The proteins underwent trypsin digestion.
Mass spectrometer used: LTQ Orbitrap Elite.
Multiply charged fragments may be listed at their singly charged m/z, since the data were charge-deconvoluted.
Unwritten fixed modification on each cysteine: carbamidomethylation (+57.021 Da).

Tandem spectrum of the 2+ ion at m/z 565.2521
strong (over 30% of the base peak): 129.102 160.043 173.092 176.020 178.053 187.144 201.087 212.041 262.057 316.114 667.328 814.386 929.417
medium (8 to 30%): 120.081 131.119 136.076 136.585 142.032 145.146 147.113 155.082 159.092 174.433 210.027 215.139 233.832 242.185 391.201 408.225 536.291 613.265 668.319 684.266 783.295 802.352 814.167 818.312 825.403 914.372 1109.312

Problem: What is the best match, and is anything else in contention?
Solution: AEDFMQNFK, probability 0.99

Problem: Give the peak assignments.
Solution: 147.113 -> y1, 408.225 -> y3, 536.291 -> y4, 667.328 -> y5, 814.386 -> y6, 929.417 -> y7, 201.087 -> b2, 316.114 -> b3, 129.102 -> y1-18, 391.201 -> y3-17, 818.312 -> b7-18, 173.092 -> a2, 120.081 -> imm F

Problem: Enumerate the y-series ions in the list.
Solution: y1, y3, y4, y5, y6 and y7.

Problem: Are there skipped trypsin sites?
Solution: None.

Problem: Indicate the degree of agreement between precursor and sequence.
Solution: By calculation the m/z is 565.2528, which means an error of -1.2 ppm.

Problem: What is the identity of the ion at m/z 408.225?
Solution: The ion observed at m/z 408.225 is y3. It represents the last 3 residues (NFK), charge 1+.